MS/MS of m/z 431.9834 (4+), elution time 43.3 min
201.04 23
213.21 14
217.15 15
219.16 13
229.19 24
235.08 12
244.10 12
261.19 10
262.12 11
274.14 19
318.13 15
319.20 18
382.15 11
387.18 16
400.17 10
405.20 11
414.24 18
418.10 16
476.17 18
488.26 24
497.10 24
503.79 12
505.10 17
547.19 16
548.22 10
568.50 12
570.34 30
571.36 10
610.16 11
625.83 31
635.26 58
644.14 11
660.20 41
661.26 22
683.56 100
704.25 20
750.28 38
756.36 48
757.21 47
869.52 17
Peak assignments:
ion	m/z
y2+	244.10
y3+	400.17
y5+	570.34
y6+	756.36
y7+	869.52
y8++	503.79
y9++	568.50
y10++	625.83
y11++	683.56
y12+++	505.10
b2+	213.21
y3-H2O+	382.15
b8-H2O++	476.17
y5+ 13C	571.36
Proposed peptides: {"LVFDDEHIWGIRPK": "99%"}
Modified residues: none; Molecular formula: C81H121N21O21; Monoisotopic mass: 1723.9046 Da; Mass error: -0.1 ppm; Explained intensity: 39%; Backbone bonds with an ion: 10 of 13; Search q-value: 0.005; Protein match: Protein PhoH2 (ylaK, O07635); Location: 223-236; Residues the ladder does not order: L1-V2, G10-I11, P13-K14

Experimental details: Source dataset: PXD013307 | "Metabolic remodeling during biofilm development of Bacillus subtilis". Species of origin: Bacillus subtilis subsp. subtilis NCIB 3610 = ATCC 6051 = DSM 10. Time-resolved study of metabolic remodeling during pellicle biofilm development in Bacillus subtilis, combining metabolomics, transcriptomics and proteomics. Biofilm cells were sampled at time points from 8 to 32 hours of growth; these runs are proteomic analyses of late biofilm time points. Enzyme used for proteolysis: trypsin. Dissociation method: HCD. MS2 resolution: low (0.5 m/z tolerance).